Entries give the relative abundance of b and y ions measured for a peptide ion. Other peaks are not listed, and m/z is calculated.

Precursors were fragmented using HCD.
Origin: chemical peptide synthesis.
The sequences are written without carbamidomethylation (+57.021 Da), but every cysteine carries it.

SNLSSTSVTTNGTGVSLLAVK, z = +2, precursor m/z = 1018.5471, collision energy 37
1260.716 : 17.18 "y13"
1058.620 : 11.27 "y11"
944.578 : 8.27 "y10"
786.508 : 16.88 "y8"
630.419 : 29.42 "y6"
430.302 : 25.34 "y4"
402.198 : 15.83 "b4"
317.218 : 17.43 "y3"
315.166 : 36.35 "b3"
246.181 : 16.27 "y2"
202.082 : 100.00 "b2"
147.113 : 19.87 "y1"

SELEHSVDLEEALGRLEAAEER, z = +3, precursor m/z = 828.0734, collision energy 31
1154.551 : 4.88 "b21 2+"
1133.569 : 9.15 "y20 2+"
1077.027 : 30.13 "y19 2+"
1025.508 : 4.92 "b19 2+"
1012.506 : 68.26 "y18 2+"
954.471 : 2.50 "b17 2+"
943.976 : 100.00 "y17 2+"
900.460 : 39.36 "y16 2+"
897.395 : 6.58 "b8"
850.926 : 24.78 "y15 2+"
817.405 : 5.03 "y7"
793.413 : 38.72 "y14 2+"
782.368 : 2.66 "b7"
736.871 : 5.22 "y13 2+"
683.299 : 5.40 "b6"
672.349 : 10.18 "y12 2+"
607.828 : 11.29 "y11 2+"
596.267 : 11.52 "b5"
575.278 : 5.51 "y5"
515.767 : 2.08 "y9 2+"
459.209 : 2.45 "b4"
330.166 : 13.29 "b3"
304.162 : 7.31 "y2"
217.082 : 22.24 "b2"
175.119 : 18.92 "y1"

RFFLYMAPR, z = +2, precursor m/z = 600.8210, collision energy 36
1044.534 : 100.00 "y8"
1026.523 : 7.40 "b8"
929.470 : 68.07 "b7"
897.465 : 70.65 "y7"
858.433 : 69.29 "b6"
750.397 : 24.58 "y6"
727.393 : 69.04 "b5"
637.313 : 41.87 "y5"
564.329 : 10.68 "b4"
474.249 : 8.58 "y4"
451.245 : 8.03 "b3"
272.172 : 38.62 "y2"
175.119 : 81.49 "y1"

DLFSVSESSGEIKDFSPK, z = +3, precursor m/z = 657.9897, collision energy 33
1509.743 : 1.71 "y14"
1410.675 : 19.25 "y13"
1323.643 : 8.98 "y12"
1194.600 : 33.89 "y11"
1107.568 : 23.22 "y10"
1020.536 : 23.36 "y9"
963.515 : 7.10 "y8"
872.425 : 27.76 "y16 2+"
834.472 : 19.46 "y7"
798.891 : 48.39 "y15 2+"
755.375 : 35.50 "y14 2+"
721.388 : 23.17 "y6"
705.841 : 100.00 "y13 2+"
662.325 : 20.75 "y12 2+"
649.319 : 3.71 "b6"
597.804 : 34.50 "y11 2+"
593.293 : 18.33 "y5"
554.288 : 9.78 "y10 2+"
510.772 : 4.73 "y9 2+"
478.266 : 34.91 "y4"
463.219 : 7.17 "b4"
417.740 : 2.51 "y7 2+"
376.187 : 16.31 "b3"
331.198 : 16.91 "y3"
244.166 : 63.87 "y2"
229.118 : 84.33 "b2"
147.113 : 13.27 "y1"

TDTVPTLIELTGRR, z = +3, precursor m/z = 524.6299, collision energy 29
1155.684 : 0.54 "y10"
1058.632 : 0.26 "y9"
844.500 : 0.55 "y7"
735.917 : 11.07 "y13 2+"
731.416 : 0.76 "y6"
678.404 : 42.43 "y12 2+"
627.880 : 11.95 "y11 2+"
602.373 : 0.91 "y5"
578.346 : 100.00 "y10 2+"
529.819 : 2.26 "y9 2+"
489.289 : 0.61 "y4"
479.296 : 1.35 "y8 2+"
422.754 : 0.91 "y7 2+"
417.198 : 0.74 "b4"
388.242 : 0.28 "y3"
318.130 : 7.90 "b3"
301.690 : 0.19 "y5 2+"
217.082 : 12.42 "b2"
175.119 : 1.70 "y1"

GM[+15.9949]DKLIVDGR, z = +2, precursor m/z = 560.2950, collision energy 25
945.471 : 0.69 "b9"
915.526 : 18.70 "y8"
888.450 : 50.00 "b8"
800.499 : 8.67 "y7"
773.423 : 5.87 "b7"
674.354 : 15.47 "b6"
672.404 : 51.03 "y6"
561.270 : 21.55 "b5"
559.320 : 54.59 "y5"
531.784 : 3.11 "y9 2+"
458.267 : 14.20 "y8 2+"
448.186 : 8.08 "b4"
446.236 : 25.88 "y4"
400.753 : 10.13 "y7 2+"
347.167 : 11.14 "y3"
320.091 : 9.69 "b3"
232.140 : 100.00 "y2"
205.064 : 7.28 "b2"
175.119 : 2.03 "y1"

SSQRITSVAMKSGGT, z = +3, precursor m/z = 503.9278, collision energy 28
930.500 : 4.60 "b9"
859.463 : 11.72 "b8"
837.413 : 10.88 "y9"
760.395 : 30.44 "b7"
750.381 : 6.26 "y8"
673.363 : 12.44 "b6"
668.356 : 12.22 "y13 2+"
651.313 : 65.04 "y7"
604.327 : 4.61 "y12 2+"
580.276 : 39.87 "y6"
572.315 : 9.00 "b5"
459.231 : 2.99 "b4"
449.235 : 19.58 "y5"
430.235 : 4.65 "b8 2+"
380.701 : 6.77 "b7 2+"
375.694 : 3.18 "y8 2+"
337.185 : 6.84 "b6 2+"
326.160 : 5.09 "y7 2+"
321.140 : 2.48 "y4"
290.642 : 3.89 "y6 2+"
177.087 : 2.18 "y2"
175.071 : 2.63 "b2"
120.066 : 100.00 "y1"

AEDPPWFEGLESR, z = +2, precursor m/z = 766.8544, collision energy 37
1332.622 : 0.72 "y11"
1217.595 : 30.00 "y10"
1120.542 : 100.00 "y9"
1023.489 : 51.86 "y8"
972.410 : 0.63 "b8"
843.367 : 2.01 "b7"
837.410 : 82.81 "y7"
696.299 : 1.87 "b6"
690.342 : 41.04 "y6"
609.301 : 64.26 "y10 2+"
561.299 : 58.50 "y5"
560.775 : 28.03 "y9 2+"
512.248 : 1.23 "y8 2+"
510.219 : 2.05 "b5"
413.167 : 3.68 "b4"
391.194 : 6.22 "y3"
316.114 : 19.65 "b3"
262.151 : 42.60 "y2"
201.087 : 25.32 "b2"
175.119 : 11.19 "y1"

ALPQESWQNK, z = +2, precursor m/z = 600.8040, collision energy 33
1016.480 : 29.91 "y8"
919.427 : 20.18 "y7"
791.368 : 38.77 "y6"
662.326 : 18.68 "y5"
575.294 : 7.65 "y4"
565.285 : 1.01 "y9 2+"
539.282 : 0.21 "b5"
508.743 : 100.00 "y8 2+"
460.217 : 2.34 "y7 2+"
410.240 : 0.25 "b4"
389.214 : 6.19 "y3"
331.666 : 0.26 "y5 2+"
282.181 : 0.36 "b3"
261.156 : 14.44 "y2"
185.128 : 7.29 "b2"
147.113 : 4.73 "y1"